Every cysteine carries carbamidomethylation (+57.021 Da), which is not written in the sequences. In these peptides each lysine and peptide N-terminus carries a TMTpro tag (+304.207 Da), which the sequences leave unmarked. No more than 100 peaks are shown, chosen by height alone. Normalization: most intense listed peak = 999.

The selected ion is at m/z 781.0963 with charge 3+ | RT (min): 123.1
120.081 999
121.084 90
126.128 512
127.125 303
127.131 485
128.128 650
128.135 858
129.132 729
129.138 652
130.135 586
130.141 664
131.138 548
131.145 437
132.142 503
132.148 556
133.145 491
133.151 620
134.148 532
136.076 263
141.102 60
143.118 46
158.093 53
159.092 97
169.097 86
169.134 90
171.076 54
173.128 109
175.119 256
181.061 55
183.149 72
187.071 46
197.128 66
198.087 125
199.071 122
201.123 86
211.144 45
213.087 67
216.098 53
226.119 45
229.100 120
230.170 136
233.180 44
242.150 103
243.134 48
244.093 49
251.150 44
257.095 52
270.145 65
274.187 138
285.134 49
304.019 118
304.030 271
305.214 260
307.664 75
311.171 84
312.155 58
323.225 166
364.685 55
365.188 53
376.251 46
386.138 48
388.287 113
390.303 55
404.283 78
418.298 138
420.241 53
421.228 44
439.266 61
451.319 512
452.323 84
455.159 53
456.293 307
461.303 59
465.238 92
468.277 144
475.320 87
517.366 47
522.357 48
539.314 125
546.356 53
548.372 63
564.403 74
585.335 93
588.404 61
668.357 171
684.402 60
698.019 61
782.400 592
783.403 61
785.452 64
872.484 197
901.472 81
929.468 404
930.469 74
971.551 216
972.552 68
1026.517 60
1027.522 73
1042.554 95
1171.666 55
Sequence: YAENFIQSIVSTVEPALR (0.99)
Modifications: only the fixed ones
Theoretical neutral mass: 2340.2650 Da
Mass error: +0.9 ppm
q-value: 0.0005
Source protein: Phosphoglucomutase-1 (Pgm1, P38652)
Protein's organism: Rattus norvegicus
Residues the ladder does not order: N4-F5, S8-I9, P15-L17
Fragment assignments:
120.081 F immonium
121.084 F immonium 13C
126.128 reporter
127.125 reporter
127.131 reporter
128.128 reporter
128.135 reporter
129.132 reporter
129.138 reporter
130.135 reporter
130.141 reporter
131.138 reporter
131.145 reporter
132.142 reporter
132.148 reporter
133.145 reporter
133.151 reporter
134.148 reporter
136.076 Y immonium
158.093 y1-NH3
175.119 y1
305.214 cleaved tag
439.266 y4-NH3
456.293 y4
468.277 b1
539.314 b2
585.335 y5
668.357 b3
684.402 y6
785.452 y7
872.484 y8
901.472 a5
929.468 b5
930.469 b5 13C
971.551 y9
972.552 y9 13C
1042.554 b6
1171.666 y11

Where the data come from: Species: Rattus norvegicus. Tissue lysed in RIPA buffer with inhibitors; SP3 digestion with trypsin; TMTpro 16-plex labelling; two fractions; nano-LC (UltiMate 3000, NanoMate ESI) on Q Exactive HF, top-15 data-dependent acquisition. Experimental condition: strain: Wistar (RjHan:WI), male; material: liver; fraction: 2. Protease: trypsin. Mass spectrometer Q Exactive HF, fragmentation HCD.